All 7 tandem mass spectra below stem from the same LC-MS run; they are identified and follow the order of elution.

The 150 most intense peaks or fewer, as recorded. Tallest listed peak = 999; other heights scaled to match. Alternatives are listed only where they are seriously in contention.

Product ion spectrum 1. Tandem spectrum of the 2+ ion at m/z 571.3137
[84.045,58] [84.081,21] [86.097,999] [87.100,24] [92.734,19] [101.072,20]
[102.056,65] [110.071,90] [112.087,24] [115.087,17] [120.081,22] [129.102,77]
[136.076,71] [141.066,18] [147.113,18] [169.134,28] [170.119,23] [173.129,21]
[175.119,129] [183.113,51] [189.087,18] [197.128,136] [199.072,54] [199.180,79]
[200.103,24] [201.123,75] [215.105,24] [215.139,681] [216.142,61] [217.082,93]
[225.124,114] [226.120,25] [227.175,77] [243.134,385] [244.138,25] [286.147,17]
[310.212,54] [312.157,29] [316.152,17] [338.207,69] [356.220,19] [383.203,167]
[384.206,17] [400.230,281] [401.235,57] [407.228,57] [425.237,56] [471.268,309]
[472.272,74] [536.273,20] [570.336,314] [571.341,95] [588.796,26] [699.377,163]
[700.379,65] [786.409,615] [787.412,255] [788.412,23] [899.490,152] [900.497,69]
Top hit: ELISEVAPQR
Match confidence: very strong
Monoisotopic mass: 1140.6139 Da
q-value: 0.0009
Peak assignments:
84.045 Imm-E-H2O
86.097 Imm-L/I
87.100 Imm-L/I isotope
101.072 Imm-Q
102.056 a1
112.087 Imm-R-NH3
173.129 int(IS-CO)
175.119 y1
183.113 int(IS-H2O)
189.087 int(SE-CO)
199.072 int(SE-H2O)
199.180 int(LI-CO)
201.123 int(IS)
215.139 a2
216.142 a2 isotope
217.082 int(SE)
225.124 b2-H2O
226.120 int(PQ)
227.175 int(LI)
243.134 b2
244.138 b2 isotope
286.147 y2-NH3
316.152 int(SEV)
338.207 b3-H2O
356.220 b3
383.203 y3-NH3
384.206 y3-NH3 isotope
400.230 y3
401.235 y3 isotope
425.237 b4-H2O
471.268 y4
472.272 y4 isotope
699.377 y6
700.379 y6 isotope
786.409 y7
787.412 y7 isotope
788.412 y7 2nd isotope
899.490 y8
900.497 y8 isotope

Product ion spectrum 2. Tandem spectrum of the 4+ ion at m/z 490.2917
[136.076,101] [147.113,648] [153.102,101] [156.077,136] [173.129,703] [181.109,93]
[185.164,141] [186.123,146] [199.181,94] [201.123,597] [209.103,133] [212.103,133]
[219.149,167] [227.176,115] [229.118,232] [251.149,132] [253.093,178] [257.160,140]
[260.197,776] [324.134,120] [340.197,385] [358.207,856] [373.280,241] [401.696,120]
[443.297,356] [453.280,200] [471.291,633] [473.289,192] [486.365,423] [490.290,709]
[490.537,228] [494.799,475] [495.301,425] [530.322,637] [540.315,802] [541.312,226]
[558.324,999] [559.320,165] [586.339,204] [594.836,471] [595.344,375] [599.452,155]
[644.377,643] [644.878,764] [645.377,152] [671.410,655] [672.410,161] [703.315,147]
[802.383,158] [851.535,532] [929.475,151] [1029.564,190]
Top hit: KGTAISLVEAHDHLLLLK
Match confidence: very strong
Monoisotopic mass: 1957.1360 Da
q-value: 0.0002
Peak assignments:
147.113 y1
173.129 int(IS-CO)
181.109 int(AH-CO)
186.123 b2
199.181 int(LL-CO)
201.123 int(IS)
209.103 int(AH)
227.176 int(LL)
229.118 int(VE)
251.149 int(HL)
253.093 int(HD)
260.197 y2
340.197 b4-H2O
358.207 b4
373.280 y3
443.297 a5
453.280 b5-H2O
471.291 b5
486.365 y4
490.290 prec^4+
490.537 prec^4+ isotope
494.799 y8^2+
495.301 y8^2+ isotope
530.322 y9^2+
540.315 b6-H2O
558.324 b6
594.836 y10^2+
595.344 y10^2+ isotope
599.452 y5
644.377 y11^2+
644.878 y11^2+ isotope
645.377 y11^2+ 2nd isotope
671.410 b7
672.410 b7 isotope
851.535 y7

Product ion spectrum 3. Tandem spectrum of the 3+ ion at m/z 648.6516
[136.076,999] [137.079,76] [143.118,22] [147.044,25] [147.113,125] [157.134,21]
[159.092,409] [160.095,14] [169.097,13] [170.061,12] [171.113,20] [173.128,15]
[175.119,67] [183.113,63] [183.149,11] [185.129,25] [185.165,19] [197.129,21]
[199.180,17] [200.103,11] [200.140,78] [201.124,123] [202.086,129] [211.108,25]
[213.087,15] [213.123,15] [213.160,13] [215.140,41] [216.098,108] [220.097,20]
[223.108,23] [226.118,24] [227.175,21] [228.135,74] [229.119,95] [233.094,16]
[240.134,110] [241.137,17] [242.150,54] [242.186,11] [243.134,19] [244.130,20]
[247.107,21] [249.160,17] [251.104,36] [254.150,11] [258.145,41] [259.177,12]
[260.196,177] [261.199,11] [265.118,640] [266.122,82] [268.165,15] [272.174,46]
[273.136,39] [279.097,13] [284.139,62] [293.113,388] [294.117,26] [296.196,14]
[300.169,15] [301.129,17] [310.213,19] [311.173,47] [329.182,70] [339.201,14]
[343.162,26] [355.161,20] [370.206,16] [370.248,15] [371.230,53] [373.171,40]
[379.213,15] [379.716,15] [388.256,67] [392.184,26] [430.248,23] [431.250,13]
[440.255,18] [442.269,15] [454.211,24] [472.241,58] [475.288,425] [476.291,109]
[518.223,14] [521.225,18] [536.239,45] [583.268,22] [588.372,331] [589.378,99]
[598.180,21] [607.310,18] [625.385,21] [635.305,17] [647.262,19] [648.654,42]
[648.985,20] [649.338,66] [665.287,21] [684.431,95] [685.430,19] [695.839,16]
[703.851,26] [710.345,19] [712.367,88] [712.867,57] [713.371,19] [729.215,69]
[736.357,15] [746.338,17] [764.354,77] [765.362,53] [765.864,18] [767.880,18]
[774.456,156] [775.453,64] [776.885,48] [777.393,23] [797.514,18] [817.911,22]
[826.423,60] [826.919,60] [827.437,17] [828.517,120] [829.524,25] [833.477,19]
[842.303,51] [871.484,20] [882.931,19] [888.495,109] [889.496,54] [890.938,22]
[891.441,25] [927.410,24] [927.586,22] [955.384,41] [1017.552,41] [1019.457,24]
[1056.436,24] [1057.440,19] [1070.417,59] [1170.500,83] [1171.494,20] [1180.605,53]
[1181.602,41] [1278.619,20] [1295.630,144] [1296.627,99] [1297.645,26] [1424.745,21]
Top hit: YEVEKDYENWLSQLK
Match confidence: very strong
Monoisotopic mass: 1942.9313 Da
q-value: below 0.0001
Peak assignments:
136.076 Imm-Y
137.079 Imm-Y isotope
147.113 y1
159.092 Imm-W
160.095 Imm-W isotope
173.128 int(LS-CO)
183.113 int(LS-H2O)
201.124 int(LS)
211.108 int(EV-H2O)
216.098 int(SQ)
229.119 int(EV)
240.134 int(EK-H2O)
241.137 int(EK-H2O) isotope
242.150 int(QL)
242.186 y2-H2O
244.130 int(KD)
251.104 int(DY-CO)
258.145 int(EK)
260.196 y2
261.199 y2 isotope
265.118 a2
266.122 a2 isotope
272.174 int(WL-CO)
273.136 int(NW-CO)
279.097 int(DY)
293.113 b2
294.117 b2 isotope
300.169 int(WL)
301.129 int(NW)
311.173 int(LSQ-H2O)
329.182 int(LSQ)
355.161 int(EKD-H2O)
370.248 y3-H2O
371.230 y3-NH3
373.171 int(EKD)
379.213 y6-NH3^2+
379.716 y6-NH3^2+ isotope
388.256 y3
392.184 b3
442.269 int(LSQL)
472.241 int(VEKD)
475.288 y4
476.291 y4 isotope
521.225 b4
536.239 int(EKDY)
588.372 y5
589.378 y5 isotope
648.654 prec^3+
648.985 prec^3+ isotope
703.851 y11-NH3^2+
712.367 y11^2+
712.867 y11^2+ isotope
713.371 y11^2+ 2nd isotope
736.357 a6
746.338 b6-H2O
764.354 b6
765.362 b6 isotope
767.880 y12-H2O^2+
774.456 y6
775.453 y6 isotope
776.885 y12^2+
777.393 y12^2+ isotope
817.911 y13-NH3^2+
826.423 y13^2+
826.919 y13^2+ isotope
888.495 y7
889.496 y7 isotope
890.938 y14^2+
891.441 y14^2+ isotope
927.410 b7
1170.500 b9
1171.494 b9 isotope
1180.605 y9
1181.602 y9 isotope
1295.630 y10
1296.627 y10 isotope

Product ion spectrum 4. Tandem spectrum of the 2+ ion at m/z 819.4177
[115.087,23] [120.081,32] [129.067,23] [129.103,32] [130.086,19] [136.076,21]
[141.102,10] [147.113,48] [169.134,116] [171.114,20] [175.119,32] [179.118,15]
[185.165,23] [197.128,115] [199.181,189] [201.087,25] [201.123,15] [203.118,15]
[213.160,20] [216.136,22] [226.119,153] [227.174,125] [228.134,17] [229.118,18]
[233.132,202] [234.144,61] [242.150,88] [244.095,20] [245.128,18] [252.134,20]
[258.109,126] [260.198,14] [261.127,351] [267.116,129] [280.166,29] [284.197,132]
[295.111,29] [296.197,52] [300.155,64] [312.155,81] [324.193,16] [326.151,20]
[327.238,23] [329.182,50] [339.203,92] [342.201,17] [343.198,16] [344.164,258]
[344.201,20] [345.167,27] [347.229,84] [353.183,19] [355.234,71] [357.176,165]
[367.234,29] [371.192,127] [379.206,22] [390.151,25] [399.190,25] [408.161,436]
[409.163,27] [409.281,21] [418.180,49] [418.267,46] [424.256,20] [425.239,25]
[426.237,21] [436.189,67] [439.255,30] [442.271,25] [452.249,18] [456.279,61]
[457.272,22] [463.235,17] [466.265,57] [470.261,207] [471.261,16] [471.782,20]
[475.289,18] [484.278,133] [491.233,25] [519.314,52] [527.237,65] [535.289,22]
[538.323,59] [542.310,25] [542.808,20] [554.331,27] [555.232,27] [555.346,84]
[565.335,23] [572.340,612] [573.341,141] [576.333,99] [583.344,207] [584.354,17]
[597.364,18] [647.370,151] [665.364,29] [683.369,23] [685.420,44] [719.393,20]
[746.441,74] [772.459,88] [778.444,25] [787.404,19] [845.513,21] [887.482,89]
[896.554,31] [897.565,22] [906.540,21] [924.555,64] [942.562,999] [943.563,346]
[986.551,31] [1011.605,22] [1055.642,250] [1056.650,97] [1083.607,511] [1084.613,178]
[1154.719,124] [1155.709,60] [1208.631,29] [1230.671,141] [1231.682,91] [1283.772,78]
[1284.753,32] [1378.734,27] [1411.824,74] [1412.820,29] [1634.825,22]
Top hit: M[+15.9949]LM[+15.9949]FPVDSLPQLSK
Match confidence: very strong
Monoisotopic mass: 1636.8205 Da
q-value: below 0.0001
Peak assignments:
120.081 Imm-F
129.103 y1-H2O
130.086 y1-NH3
147.113 y1
197.128 b2-CH4SO
216.136 y2-H2O
233.132 a2
234.144 y2
261.127 b2
312.155 int(PVD)
329.182 int(QLS)
339.203 int(LPQ)
344.164 b3-CH4SO
345.167 b3-CH4SO isotope
347.229 y3
390.151 b3-H2O
399.190 int(PVDS)
408.161 b3
409.163 b3 isotope
426.237 int(SLPQ)
457.272 y4-H2O
475.289 y4
491.233 b4-CH4SO
527.237 a4
542.310 y10^2+
542.808 y10^2+ isotope
554.331 y5-H2O
555.232 b4
572.340 y5
573.341 y5 isotope
685.420 y6
772.459 y7
887.482 y8
986.551 y9
1083.607 y10
1084.613 y10 isotope
1230.671 y11
1231.682 y11 isotope
Probably co-isolated: LLGAEVIPVVAGTGTLK (2+), giving b2 227.174, y2 260.198, b3 284.197, b4 355.234, y4 418.267, b5 484.278, y5 519.314, y6 576.333, b6 583.344, y7 647.370, y8 746.441, y9 845.513, y10 942.562, y11 1055.642, y12 1154.719, y15 1411.824

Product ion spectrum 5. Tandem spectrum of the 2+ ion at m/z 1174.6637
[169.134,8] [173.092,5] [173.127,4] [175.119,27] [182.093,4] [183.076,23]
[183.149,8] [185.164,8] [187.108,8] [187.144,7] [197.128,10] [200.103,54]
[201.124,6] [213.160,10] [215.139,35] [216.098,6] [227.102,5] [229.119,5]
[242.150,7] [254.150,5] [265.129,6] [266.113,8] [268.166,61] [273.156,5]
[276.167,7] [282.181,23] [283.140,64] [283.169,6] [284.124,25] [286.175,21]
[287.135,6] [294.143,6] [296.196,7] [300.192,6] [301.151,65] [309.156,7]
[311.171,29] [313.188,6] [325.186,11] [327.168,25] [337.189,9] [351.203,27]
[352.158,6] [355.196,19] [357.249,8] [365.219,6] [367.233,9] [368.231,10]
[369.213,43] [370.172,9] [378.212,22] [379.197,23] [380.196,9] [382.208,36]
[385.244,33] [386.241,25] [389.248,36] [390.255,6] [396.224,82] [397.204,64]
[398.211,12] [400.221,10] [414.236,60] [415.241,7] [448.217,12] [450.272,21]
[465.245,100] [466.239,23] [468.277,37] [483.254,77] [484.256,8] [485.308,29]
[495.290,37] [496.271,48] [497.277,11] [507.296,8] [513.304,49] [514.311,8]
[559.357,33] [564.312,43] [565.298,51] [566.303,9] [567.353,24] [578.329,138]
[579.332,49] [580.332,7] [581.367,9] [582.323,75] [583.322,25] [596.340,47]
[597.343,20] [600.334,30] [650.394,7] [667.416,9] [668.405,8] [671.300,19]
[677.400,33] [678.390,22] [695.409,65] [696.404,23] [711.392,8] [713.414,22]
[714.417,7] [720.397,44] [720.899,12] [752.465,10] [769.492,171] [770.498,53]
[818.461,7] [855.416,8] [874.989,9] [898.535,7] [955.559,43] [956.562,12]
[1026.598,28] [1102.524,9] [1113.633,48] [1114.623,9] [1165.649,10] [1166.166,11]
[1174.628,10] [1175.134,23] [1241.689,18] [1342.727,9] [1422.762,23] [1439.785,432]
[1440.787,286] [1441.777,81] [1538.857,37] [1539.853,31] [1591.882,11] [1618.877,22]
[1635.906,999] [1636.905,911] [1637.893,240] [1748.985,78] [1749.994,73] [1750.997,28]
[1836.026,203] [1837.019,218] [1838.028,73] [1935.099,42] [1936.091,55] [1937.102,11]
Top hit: QATLVSLPVPTQSAGEPIGILTR
Match confidence: very strong
Monoisotopic mass: 2347.3111 Da
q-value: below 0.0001
Peak assignments:
169.134 int(PV-CO)
173.092 int(AT)
173.127 int(SL-CO)
175.119 y1
182.093 b2-H2O
183.076 b2-NH3
185.164 int(LV-CO)
187.108 int(VS)
187.144 int(TL-CO)
197.128 int(PV)
200.103 b2
201.124 int(SL)
213.160 int(LV)
215.139 int(TL)
216.098 int(QS)
227.102 int(EP)
268.166 int(PIG)
273.156 a3
276.167 y2
282.181 int(LVS-H2O)
283.140 b3-H2O
284.124 b3-NH3
286.175 int(ATL)
287.135 int(QSA)
300.192 int(LVS)
301.151 b3
309.156 int(PTQ-H2O)
327.168 int(PTQ)
385.244 int(ATLV)
386.241 a4
389.248 y3
390.255 y3 isotope
396.224 b4-H2O
397.204 b4-NH3
398.211 b4-NH3 isotope
414.236 b4
415.241 b4 isotope
485.308 y4-NH3
495.290 b5-H2O
496.271 b5-NH3
497.277 b5-NH3 isotope
513.304 b5
514.311 b5 isotope
559.357 y5
582.323 b6-H2O
583.322 b6-H2O isotope
600.334 b6
695.409 b7-H2O
711.392 y14-H2O^2+
713.414 b7
714.417 b7 isotope
720.397 y14^2+
720.899 y14^2+ isotope
752.465 y7-NH3
769.492 y7
770.498 y7 isotope
818.461 y16^2+
874.989 y17^2+
898.535 y8
955.559 y9
956.562 y9 isotope
1026.598 y10
1113.633 y11
1165.649 prec-H2O^2+
1241.689 y12
1342.727 y13
1422.762 y14-NH3
1439.785 y14
1440.787 y14 isotope
1538.857 y15
1539.853 y15 isotope
1618.877 y16-NH3
1635.906 y16
1636.905 y16 isotope
1748.985 y17
1749.994 y17 isotope
1750.997 y17 2nd isotope
1836.026 y18
1837.019 y18 isotope
1838.028 y18 2nd isotope
1935.099 y19
1936.091 y19 isotope
1937.102 y19 2nd isotope

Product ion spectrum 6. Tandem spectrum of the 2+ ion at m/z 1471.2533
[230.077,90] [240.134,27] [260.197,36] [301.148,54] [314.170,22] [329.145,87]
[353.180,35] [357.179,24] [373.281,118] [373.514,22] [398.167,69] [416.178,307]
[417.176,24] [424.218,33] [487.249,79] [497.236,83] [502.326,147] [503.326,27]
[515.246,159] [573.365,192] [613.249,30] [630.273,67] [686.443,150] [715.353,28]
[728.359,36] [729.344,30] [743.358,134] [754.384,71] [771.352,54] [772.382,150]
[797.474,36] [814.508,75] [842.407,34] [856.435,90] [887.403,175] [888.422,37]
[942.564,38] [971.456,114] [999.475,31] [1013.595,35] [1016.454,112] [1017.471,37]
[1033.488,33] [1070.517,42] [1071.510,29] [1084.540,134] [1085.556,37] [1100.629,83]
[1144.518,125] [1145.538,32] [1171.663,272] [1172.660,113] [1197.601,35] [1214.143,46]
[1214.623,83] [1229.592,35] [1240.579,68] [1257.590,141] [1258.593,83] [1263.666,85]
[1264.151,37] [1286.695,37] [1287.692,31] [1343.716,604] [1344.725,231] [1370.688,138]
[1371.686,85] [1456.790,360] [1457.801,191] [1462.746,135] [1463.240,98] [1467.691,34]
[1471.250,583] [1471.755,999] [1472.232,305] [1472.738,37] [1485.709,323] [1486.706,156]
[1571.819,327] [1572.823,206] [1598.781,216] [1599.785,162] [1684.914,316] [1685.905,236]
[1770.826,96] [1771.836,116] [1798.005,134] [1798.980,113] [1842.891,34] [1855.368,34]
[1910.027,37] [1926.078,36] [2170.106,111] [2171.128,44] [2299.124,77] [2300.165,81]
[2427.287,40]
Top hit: SVNDVKEDEQILDIGDASAQQLAEILK
Match confidence: very strong
Monoisotopic mass: 2940.4928 Da
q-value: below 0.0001
Peak assignments:
230.077 int(ND)
260.197 y2
301.148 b3
314.170 int(LAE)
329.145 int(VND)
357.179 int(IGDA)
373.281 y3
398.167 b4-H2O
416.178 b4
487.249 a5
497.236 b5-H2O
502.326 y4
503.326 y4 isotope
515.246 b5
573.365 y5
686.443 y6
743.358 b13^2+
754.384 b7-H2O
772.382 b7
797.474 y7-NH3
814.508 y7
887.403 b8
942.564 y8
1013.595 y9
1016.454 b9
1085.556 y20^2+
1100.629 y10
1144.518 b10
1171.663 y11
1172.660 y11 isotope
1214.143 y22^2+
1240.579 b11-NH3
1257.590 b11
1258.593 b11 isotope
1263.666 y23^2+
1286.695 y12
1287.692 y12 isotope
1343.716 y13
1344.725 y13 isotope
1370.688 b12
1371.686 b12 isotope
1456.790 y14
1457.801 y14 isotope
1462.746 prec-NH3^2+
1463.240 prec-NH3^2+ isotope
1467.691 b13-H2O
1471.250 prec^2+
1471.755 prec^2+ isotope
1485.709 b13
1486.706 b13 isotope
1571.819 y15
1572.823 y15 isotope
1598.781 b14
1599.785 b14 isotope
1684.914 y16
1685.905 y16 isotope
1770.826 b16
1771.836 b16 isotope
1798.005 y17
1926.078 y18
2170.106 y20
2299.124 y21
2427.287 y22

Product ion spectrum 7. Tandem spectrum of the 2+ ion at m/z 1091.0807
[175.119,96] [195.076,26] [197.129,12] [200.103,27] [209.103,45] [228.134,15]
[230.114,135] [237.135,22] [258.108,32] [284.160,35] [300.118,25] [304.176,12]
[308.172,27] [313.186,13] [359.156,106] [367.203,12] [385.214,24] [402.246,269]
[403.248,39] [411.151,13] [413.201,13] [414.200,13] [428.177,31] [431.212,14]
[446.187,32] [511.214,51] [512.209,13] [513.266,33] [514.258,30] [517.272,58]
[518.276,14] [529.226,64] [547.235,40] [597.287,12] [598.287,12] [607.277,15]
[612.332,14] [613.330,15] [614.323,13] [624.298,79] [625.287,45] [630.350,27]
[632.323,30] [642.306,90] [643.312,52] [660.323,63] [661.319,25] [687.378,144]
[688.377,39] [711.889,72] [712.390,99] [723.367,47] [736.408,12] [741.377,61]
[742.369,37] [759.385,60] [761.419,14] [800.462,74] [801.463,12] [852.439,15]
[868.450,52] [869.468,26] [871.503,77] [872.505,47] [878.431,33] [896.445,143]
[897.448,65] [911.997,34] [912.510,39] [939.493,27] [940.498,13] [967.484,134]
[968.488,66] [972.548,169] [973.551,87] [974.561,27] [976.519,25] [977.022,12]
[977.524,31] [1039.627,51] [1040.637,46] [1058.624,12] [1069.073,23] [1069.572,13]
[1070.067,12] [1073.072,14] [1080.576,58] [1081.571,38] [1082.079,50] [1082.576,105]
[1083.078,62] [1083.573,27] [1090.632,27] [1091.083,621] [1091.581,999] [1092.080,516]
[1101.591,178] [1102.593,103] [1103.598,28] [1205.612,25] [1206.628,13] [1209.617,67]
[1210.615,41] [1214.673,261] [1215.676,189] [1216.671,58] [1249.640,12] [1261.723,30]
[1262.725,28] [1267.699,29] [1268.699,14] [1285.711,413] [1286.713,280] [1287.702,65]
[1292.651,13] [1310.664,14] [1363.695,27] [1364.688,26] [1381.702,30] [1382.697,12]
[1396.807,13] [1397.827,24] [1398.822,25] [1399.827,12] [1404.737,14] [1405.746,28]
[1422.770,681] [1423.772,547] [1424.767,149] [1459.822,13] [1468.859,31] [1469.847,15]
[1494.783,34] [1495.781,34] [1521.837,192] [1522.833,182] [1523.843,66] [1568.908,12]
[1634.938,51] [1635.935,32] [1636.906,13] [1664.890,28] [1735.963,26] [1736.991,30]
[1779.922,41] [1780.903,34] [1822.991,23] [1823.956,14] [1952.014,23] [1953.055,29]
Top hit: TQESTLVHALETALGIDQVR
Match confidence: very strong
Monoisotopic mass: 2180.1437 Da
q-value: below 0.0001
Peak assignments:
175.119 y1
209.103 int(HA)
228.134 int(QV)
230.114 b2
237.135 int(VH)
258.108 int(QE)
308.172 int(VHA)
359.156 b3
385.214 y3-NH3
402.246 y3
403.248 y3 isotope
414.200 int(GIDQ)
428.177 b4-H2O
431.212 int(ESTL)
446.187 b4
517.272 y4
518.276 y4 isotope
529.226 b5-H2O
547.235 b5
613.330 y5-NH3
630.350 y5
632.323 a6
642.306 b6-H2O
643.312 b6-H2O isotope
660.323 b6
687.378 y6
688.377 y6 isotope
711.889 y13^2+
712.390 y13^2+ isotope
741.377 b7-H2O
742.369 b7-NH3
759.385 b7
761.419 y14^2+
800.462 y7
801.463 y7 isotope
868.450 a8
871.503 y8
872.505 y8 isotope
878.431 b8-H2O
896.445 b8
897.448 b8 isotope
911.997 y17^2+
939.493 a9
940.498 a9 isotope
967.484 b9
968.488 b9 isotope
972.548 y9
973.551 y9 isotope
974.561 y9 2nd isotope
976.519 y18^2+
977.022 y18^2+ isotope
1080.576 b10
1081.571 b10 isotope
1082.576 prec-NH3^2+
1083.078 prec-NH3^2+ isotope
1083.573 prec-NH3^2+ 2nd isotope
1091.083 prec^2+
1091.581 prec^2+ isotope
1092.080 prec^2+ 2nd isotope
1101.591 y10
1102.593 y10 isotope
1103.598 y10 2nd isotope
1209.617 b11
1210.615 b11 isotope
1214.673 y11
1215.676 y11 isotope
1216.671 y11 2nd isotope
1267.699 y12-H2O
1268.699 y12-H2O isotope
1285.711 y12
1286.713 y12 isotope
1292.651 b12-H2O
1310.664 b12
1363.695 b13-H2O
1364.688 b13-H2O isotope
1381.702 b13
1382.697 b13 isotope
1405.746 y13-NH3
1422.770 y13
1423.772 y13 isotope
1424.767 y13 2nd isotope
1494.783 b14
1495.781 b14 isotope
1521.837 y14
1522.833 y14 isotope
1523.843 y14 2nd isotope
1634.938 y15
1635.935 y15 isotope
1664.890 b16
1735.963 y16
1779.922 b17
1822.991 y17

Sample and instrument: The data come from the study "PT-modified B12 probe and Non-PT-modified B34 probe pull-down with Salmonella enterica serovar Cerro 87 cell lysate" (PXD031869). The sample under study is from Salmonella enterica subsp. enterica serovar Cerro. Peptides were generated by digestion with trypsin. Spectrometer: Q Exactive.